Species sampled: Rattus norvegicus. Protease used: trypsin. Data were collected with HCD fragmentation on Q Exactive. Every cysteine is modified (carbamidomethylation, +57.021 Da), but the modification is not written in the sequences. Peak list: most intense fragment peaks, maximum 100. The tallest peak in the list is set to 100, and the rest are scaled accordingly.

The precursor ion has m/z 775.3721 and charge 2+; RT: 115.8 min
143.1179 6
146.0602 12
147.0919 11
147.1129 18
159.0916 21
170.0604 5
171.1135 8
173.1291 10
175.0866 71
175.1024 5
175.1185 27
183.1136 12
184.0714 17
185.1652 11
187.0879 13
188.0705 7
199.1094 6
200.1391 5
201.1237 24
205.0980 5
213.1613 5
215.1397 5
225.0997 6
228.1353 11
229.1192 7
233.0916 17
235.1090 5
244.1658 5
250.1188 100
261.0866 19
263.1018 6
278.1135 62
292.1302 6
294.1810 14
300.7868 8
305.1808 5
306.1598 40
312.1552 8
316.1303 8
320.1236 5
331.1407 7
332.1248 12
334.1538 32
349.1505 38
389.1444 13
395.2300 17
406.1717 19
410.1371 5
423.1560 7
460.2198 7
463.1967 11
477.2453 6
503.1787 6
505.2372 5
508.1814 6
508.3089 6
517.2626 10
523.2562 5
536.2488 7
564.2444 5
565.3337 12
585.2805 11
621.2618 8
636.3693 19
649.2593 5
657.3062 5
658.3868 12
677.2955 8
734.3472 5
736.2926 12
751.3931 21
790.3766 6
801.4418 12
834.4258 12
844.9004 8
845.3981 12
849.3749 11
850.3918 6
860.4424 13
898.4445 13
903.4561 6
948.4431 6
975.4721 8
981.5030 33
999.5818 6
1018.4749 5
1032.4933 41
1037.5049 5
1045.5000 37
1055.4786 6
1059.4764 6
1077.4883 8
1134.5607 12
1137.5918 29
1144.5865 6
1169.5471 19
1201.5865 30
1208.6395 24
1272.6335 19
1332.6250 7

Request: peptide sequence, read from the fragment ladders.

Neutral precursor mass: 1548.730 Da, from m/z 775.3721 at charge 2+.

y ladder as read from the C-terminus, with water plus a proton (19.018) as the base:
y1 147.1129: +128.0951 = K
y2 294.1810: +147.0681 = F
y3 395.2300: +101.0490 = T
y4 508.3089: +113.0789 = L/I
y5 565.3337: +57.0248 = G
y6 636.3693: +71.0356 = A
y7 751.3931: +115.0238 = D
y8 898.4445: +147.0514 = M(+15.99)
y9 1045.5000: +147.0555 = F
y10 1144.5865: +99.0865 = V
y 1272.6335: +128.0470 = a gap consistent with Q, or A + G
Gap between the last y ion and the whole peptide (MH+): 277.10 = a gap consistent with N + Y

b-ion ladder, read starting at the N-terminus, from a single proton (1.007):
b2 278.1135: +277.1062 = a gap consistent with N + Y
b3 349.1505: +71.0370 = A
b4 406.1717: +57.0212 = G
b5 505.2372: +99.0655 = V

Combined: {277.1062}AGVFM[Oxidation]DAGLTFK. These steps give only the mass of each gap. L stands for leucine or isoleucine, which have the same mass.

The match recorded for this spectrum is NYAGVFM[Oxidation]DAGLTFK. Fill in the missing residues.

NY weighs 277.106, for the gap of 277.1062.
The peptide's calculated mass is 1548.728 Da.

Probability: 99%
Peak identities: 147.1129 -> y1+, 294.1810 -> y2+, 395.2300 -> y3+, 508.3089 -> y4+, 565.3337 -> y5+, 636.3693 -> y6+, 751.3931 -> y7+, 898.4445 -> y8+, 1045.5000 -> y9+, 523.2562 -> y9++, 1144.5865 -> y10+, 1201.5865 -> y11+, 1272.6335 -> y12+, 278.1135 -> b2+, 349.1505 -> b3+, 406.1717 -> b4+, 505.2372 -> b5+, 981.5030 -> y9-CH4SO+, 1137.5918 -> y11-CH4SO+, 261.0866 -> b2-NH3+, 331.1407 -> b3-H2O+, 332.1248 -> b3-NH3+, 389.1444 -> b4-NH3+, 250.1188 -> a2+, 477.2453 -> a5+, 228.1353 -> int(AGV), 292.1302 -> int(YAG), 410.1371 -> int(FM[Oxidation]D)